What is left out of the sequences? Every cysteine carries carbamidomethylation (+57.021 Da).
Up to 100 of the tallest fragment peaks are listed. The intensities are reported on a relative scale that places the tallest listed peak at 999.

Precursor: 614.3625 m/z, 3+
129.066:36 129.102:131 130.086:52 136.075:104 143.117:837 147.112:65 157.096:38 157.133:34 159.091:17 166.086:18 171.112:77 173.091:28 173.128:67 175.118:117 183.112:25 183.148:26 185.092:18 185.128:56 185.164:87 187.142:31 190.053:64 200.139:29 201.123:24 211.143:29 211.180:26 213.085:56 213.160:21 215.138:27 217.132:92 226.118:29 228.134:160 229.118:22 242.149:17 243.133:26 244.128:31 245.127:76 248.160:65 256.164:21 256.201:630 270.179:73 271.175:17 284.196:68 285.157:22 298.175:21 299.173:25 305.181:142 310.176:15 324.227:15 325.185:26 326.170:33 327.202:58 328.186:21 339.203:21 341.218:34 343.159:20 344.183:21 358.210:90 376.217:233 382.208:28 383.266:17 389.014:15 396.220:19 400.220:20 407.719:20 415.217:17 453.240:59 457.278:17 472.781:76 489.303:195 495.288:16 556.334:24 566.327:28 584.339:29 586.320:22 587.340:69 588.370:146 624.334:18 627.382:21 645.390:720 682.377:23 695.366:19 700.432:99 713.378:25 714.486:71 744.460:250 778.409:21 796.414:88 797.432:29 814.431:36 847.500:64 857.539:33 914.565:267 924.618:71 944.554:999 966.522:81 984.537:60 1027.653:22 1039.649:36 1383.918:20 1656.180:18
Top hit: AGVATALETIGLVGVIAGTK (prob. 99%)
Modifications: none; Elemental formula: C82H145N21O26; Mass error: -0.7 ppm; Cleavages seen: 17 of 19; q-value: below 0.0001; Species: Phaeodactylum tricornutum
Annotation: b2 129.066 | y1-H2O 129.102 | y1-NH3 130.086 | y1 147.112 | a3 200.139 | internal ATA-H2O 226.118 | b3 228.134 | internal IAG 242.149 | internal ATA 244.128 | y2 248.160 | internal VGV 256.164 | internal GLV 270.179 | a4 271.175 | internal IGL 284.196 | b4 299.173 | y3 305.181 | internal LET-H2O 326.170 | internal GLVG 327.202 | internal GVIA 341.218 | internal LET 344.183 | y4-H2O 358.210 | y4 376.217 | b5-H2O 382.208 | internal IGLV 383.266 | b5 400.220 | internal TALE 415.217 | b6-H2O 453.240 | y5 489.303 | y12-NH3 2+ 556.334 | b7-H2O 566.327 | b7 584.339 | y6 588.370 | y7-H2O 627.382 | y7 645.390 | b8-H2O 695.366 | b8 713.378 | y8 744.460 | b9-H2O 796.414 | b9 814.431 | y9 857.539 | y10 914.565 | b11-H2O 966.522 | b11 984.537 | y11 1027.653

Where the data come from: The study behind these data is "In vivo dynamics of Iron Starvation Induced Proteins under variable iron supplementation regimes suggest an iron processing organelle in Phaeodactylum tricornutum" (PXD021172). The sample was prepared from Phaeodactylum tricornutum. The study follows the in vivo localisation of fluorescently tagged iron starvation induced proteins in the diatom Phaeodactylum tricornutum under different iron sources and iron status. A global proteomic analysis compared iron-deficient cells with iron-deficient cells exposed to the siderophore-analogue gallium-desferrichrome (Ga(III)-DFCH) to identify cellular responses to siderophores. Recorded for this sample: material: cells. Cleavage enzyme: trypsin. Analysis was carried out on Q Exactive Plus.